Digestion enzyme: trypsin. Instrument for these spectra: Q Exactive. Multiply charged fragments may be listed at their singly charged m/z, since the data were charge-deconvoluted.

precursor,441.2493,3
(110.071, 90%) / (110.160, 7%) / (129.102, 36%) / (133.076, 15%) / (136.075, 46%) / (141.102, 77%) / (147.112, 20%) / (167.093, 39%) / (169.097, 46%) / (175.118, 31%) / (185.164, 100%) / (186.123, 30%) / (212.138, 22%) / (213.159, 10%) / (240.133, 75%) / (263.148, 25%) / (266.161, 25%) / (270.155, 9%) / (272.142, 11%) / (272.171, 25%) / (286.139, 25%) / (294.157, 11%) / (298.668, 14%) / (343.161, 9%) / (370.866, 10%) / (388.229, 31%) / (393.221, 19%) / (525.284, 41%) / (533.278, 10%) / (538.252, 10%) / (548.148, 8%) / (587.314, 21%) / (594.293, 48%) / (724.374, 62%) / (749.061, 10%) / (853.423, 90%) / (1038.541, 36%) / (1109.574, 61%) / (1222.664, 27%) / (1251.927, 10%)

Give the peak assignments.
- imm. H, 110.071
- y1, 175.118
- a2, 185.164
- b2, 213.159
- y4^2+, 263.148
- y5^2+, 298.668
- y3, 388.229
- y4, 525.284
- y7, 724.374
- y8, 853.423
- y9, 1038.541
- y10, 1109.574
- y11, 1222.664

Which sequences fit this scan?
  VLAK(cam)EGAAHNVR [90%]

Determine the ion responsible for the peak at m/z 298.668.
The peak at m/z 298.668 belongs to y5^2+, i.e. the last 5 residues (AHNVR), charge 2+.

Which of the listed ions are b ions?
b2.